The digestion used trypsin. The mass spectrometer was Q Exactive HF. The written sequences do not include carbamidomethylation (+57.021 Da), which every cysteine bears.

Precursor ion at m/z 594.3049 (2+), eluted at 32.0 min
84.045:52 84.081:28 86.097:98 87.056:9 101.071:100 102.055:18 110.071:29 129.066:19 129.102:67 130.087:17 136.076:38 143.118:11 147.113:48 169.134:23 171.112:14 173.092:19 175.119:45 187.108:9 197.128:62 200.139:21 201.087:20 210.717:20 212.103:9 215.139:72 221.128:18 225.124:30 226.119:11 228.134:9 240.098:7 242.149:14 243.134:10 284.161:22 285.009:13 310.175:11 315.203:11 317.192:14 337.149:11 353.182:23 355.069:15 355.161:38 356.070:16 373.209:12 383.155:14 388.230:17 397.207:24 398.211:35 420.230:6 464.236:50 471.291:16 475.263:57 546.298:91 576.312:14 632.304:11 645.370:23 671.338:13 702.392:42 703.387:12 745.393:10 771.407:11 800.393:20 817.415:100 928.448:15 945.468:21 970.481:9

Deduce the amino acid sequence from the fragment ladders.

Precursor neutral mass is 1186.595 Da (m/z 594.3049, charge state 2+).

The y-ion series, read from the C-terminus, with a start of 19.018 (water plus a proton):
y1 175.119: +156.101 = R
y3 317.192: +142.073 = a mass that would fit A + A
y4 388.230: +71.038 = A
y5 475.263: +87.033 = S
y6 546.298: +71.035 = A
y7 645.370: +99.072 = V
y8 702.392: +57.022 = G
y9 817.415: +115.023 = a mass that would fit D
y10 945.468: +128.053 = Q
Gap between the last y ion and the whole peptide (MH+): 242.13 = tentatively E + L/I, or K + N, order unknown

The steps fix [242.13]Q[115.023]GVASA[142.073]R, where a mass stands for residues that they leave open.

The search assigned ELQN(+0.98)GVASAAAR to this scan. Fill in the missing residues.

The gap of 242.13 is EL, calculated 242.127.
The gap of 115.023 is N(+0.98), calculated 115.027.
The gap of 142.073 is AA, calculated 142.074.
The peptide's calculated mass is 1186.594 Da.

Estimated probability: 0.99
Ions assigned:
175.12  y1
317.19  y3
388.23  y4
475.26  y5
546.30  y6
645.37  y7
702.39  y8
817.42  y9
945.47  y10
243.13  b2
928.45  y10-NH3
464.24  y10-H2O²⁺
225.12  b2-H2O
353.18  b3-H2O
102.06  a1
215.14  a2
143.12  internal VA-CO
171.11  internal VA
228.13  internal GVA
242.15  internal LQ
84.05  Imm-E-H2O
86.10  Imm-L/I
101.07  Imm-Q